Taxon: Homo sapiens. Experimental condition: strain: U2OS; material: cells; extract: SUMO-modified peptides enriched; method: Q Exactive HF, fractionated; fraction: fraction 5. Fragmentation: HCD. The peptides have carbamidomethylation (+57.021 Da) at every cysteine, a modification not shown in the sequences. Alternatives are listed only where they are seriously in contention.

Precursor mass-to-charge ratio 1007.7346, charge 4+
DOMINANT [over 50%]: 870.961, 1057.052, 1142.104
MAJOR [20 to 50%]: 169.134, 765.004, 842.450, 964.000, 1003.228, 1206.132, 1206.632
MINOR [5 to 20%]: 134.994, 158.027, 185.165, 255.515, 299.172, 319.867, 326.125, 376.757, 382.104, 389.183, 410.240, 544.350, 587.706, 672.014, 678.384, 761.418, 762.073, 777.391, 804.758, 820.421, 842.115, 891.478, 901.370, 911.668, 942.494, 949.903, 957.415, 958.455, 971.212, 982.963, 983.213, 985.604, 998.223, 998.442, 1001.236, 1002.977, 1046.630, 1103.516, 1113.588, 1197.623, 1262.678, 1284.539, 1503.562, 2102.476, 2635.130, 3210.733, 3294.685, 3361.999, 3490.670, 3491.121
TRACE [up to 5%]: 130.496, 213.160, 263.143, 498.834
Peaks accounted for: y18²⁺ at 1057.052; y20²⁺ at 1142.104; y15²⁺ at 870.961; y16²⁺ at 964.000; y21²⁺ isotope at 1206.632; precursor-H2O⁴⁺ at 1003.228; y14²⁺ at 842.450; y21²⁺ at 1206.132; y22²⁺ at 1262.678; y22³⁺ at 842.115; internal IV-CO at 185.165; internal GQL at 299.172; y21-NH3²⁺ at 1197.623; y19²⁺ at 1113.588; y17³⁺ at 672.014; internal IV at 213.160; internal VY at 263.143
Proposed sequence: SCQGDSGGPVVCN(deam)GQLQGIVSWGYGCAQKRRPGVYTK
Assignment confidence: 60%
Lower-ranked matches: SCQGDSGGPVVCNGQLQGIVSWGYGCAQKRRPGVYTK selected as M+1 [15%]; SCQGDSGGPVVCNGQ(deam)LQGIVSWGYGCAQKRRPGVYTK [5%]; SCQ(deam)GDSGGPVVCNGQLQGIVSWGYGCAQKRRPGVYTK [5%]
Source protein: Putative trypsin-6 (PRSS3P2, Q8NHM4); Organism: Homo sapiens